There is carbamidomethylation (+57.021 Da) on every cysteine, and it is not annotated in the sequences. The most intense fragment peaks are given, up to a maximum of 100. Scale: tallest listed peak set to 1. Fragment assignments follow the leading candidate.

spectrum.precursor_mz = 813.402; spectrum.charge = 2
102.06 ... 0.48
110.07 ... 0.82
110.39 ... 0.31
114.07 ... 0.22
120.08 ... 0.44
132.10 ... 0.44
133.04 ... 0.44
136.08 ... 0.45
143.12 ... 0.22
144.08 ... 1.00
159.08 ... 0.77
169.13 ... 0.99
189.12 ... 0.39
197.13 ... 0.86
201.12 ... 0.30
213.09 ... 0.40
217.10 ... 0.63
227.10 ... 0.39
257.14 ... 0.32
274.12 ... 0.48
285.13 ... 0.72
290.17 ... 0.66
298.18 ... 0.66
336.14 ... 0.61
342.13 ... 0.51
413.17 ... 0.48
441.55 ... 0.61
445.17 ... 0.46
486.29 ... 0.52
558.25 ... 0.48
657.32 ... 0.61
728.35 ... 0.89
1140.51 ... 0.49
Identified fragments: 102.06 [Imm-E], 110.07 [Imm-H], 120.08 [Imm-F], 132.10 [y1], 133.04 [Imm-C(cam)], 159.08 [internal TG], 169.13 [internal PV-CO], 189.12 [y2], 197.13 [internal PV], 201.12 [internal VT], 227.10 [internal PE], 257.14 [a2], 274.12 [internal CI], 285.13 [b2], 290.17 [y3], 298.18 [internal PVT], 413.17 [internal PEGE], 445.17 [b3], 486.29 [y5], 558.25 [b4], 657.32 [b5], 728.35 [b6], 1140.51 [b10]
Interpretation: HFCIVAPEGEPVTGI
Conf.: secure
Modified residues: only the fixed ones
Molecular formula: C73H112N18O22S
Calculated mass: 1624.7919 Da
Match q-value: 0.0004
Protein: Common salivary protein 1, isoform CRA_a (Csap1, A6HCN7)
Residues: 35-49
Taxon: Rattus norvegicus
Neutral mass: 1624.789 Da
Termini: one end was not made by the enzyme

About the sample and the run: The sample analysed here came from Rattus norvegicus. The sample: method: nanoLC-MS/MS, data-dependent acquisition, label-free. Digestion enzyme: trypsin.